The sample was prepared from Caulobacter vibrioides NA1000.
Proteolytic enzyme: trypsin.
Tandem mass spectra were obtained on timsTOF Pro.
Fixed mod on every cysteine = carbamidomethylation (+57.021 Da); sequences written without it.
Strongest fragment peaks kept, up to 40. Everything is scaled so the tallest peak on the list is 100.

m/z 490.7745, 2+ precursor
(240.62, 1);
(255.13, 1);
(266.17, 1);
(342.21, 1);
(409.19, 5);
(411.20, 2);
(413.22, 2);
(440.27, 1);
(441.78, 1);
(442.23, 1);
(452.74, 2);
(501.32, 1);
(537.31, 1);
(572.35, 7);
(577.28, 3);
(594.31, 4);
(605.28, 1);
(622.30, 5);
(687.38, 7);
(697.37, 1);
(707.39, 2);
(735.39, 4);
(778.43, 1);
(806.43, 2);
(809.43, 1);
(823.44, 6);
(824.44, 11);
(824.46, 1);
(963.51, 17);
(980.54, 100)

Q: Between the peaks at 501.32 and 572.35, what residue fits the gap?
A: Here the gap is 71.03, a match for alanine (A) with its residue mass of 71.04.

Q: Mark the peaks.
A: {"240.62": "b4++", "266.17": "a2", "409.19": "b3", "501.32": "y5", "572.35": "y6", "594.31": "a6", "605.28": "b6-NH3", "622.30": "b6", "687.38": "y7", "707.39": "a7", "735.39": "b7", "778.43": "a8", "806.43": "b8", "824.44": "y8", "980.54": "parent"}

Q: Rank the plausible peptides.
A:
  RHDAAALAR (0.99)